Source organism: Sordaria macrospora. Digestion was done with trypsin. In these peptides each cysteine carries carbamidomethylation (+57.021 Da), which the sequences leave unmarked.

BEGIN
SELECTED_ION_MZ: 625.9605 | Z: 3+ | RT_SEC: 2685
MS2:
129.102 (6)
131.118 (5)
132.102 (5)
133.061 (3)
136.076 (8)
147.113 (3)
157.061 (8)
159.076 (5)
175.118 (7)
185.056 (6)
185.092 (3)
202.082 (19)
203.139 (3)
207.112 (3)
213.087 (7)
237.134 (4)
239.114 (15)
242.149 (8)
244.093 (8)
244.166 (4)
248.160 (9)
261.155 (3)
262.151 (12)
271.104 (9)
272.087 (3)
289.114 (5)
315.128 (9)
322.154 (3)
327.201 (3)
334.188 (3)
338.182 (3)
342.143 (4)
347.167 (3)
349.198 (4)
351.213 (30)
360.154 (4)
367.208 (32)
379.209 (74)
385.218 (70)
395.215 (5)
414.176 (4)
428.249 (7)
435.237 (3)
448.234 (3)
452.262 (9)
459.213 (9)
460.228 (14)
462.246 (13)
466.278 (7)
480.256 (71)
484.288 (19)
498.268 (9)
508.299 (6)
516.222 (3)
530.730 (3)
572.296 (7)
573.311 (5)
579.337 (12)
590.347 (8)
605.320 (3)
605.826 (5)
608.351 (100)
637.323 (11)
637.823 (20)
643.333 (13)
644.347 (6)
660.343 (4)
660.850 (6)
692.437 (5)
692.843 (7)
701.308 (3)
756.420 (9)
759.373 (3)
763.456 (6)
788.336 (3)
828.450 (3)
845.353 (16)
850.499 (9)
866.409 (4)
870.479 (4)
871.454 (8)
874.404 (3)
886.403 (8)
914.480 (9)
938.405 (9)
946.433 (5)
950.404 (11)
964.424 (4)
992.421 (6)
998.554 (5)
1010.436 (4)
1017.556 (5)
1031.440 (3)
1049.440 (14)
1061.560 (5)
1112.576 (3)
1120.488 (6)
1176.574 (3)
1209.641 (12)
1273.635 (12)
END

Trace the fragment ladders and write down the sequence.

The neutral mass is 1874.860 Da for the 3+ precursor at m/z 625.9605.

Series: y; read from: C-terminus; start: water plus a proton (19.018):
y1 175.118: +156.100 = R
y2 322.154: +147.036 = M(+15.99)
y3 459.213: +137.059 = H
y4 572.296: +113.083 = L/I
y5 643.333: +71.037 = A
y6 756.420: +113.087 = L/I
y8 914.480: +158.060 = a gap that may be A + S, or G + T (this step gives no order)
y9 1061.560: +147.080 = F
y10 1176.574: +115.014 = D
y11 1273.635: +97.061 = P
Gap between the last y ion and the whole peptide (MH+): 602.23 = a gap that this step does not resolve

b ions: N-terminus first, starting mass one proton (1.007):
b2 202.082: +201.075 = a gap that may be N + S (this step gives no order)
b3 289.114: +87.032 = S
b4 360.154: +71.040 = A

Given the precursor mass, the b ion at 360.154 and the y ion at 1273.635 break bonds that are 243.09 apart: a gap that may be D + Q, or E + N, or G + W (this step gives no order)

Result: [gap 201.075]SA[gap 243.09]PDF[gap 158.060]LALHM(ox)R, incomplete where a mass is shown. L stands for leucine or isoleucine, which have the same mass.

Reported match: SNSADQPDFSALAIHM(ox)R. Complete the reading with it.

- SN: calculated 201.075, observed 201.075
- DQ: calculated 243.086, observed 243.09
- SA: calculated 158.069, observed 158.060
The whole peptide comes to 1874.858 Da, against 1874.860 measured.

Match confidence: 99%
Labelled peaks:
- b2, 202.08
- y5, 643.33
- y11, 1273.64
- y11-CH4SO, 1209.64
- y5-CH4SO, 579.34
- y11++, 637.32
- y3, 459.21
- y6, 756.42
- y8, 914.48
- b3-H2O, 271.10
- y16-NH3++, 886.40
- y1, 175.12
- y4, 572.30
- y12-NH3++, 692.84
- y7-CH4SO, 763.46
- b2-NH3, 185.06
- y4-CH4SO, 508.30
- y3-CH4SO, 395.22
- b3, 289.11
- y9, 1061.56
- b4, 360.15
- b4-H2O, 342.14
- y11-CH4SO++, 605.32
- y10, 1176.57
- y2, 322.15
- b3-NH3, 272.09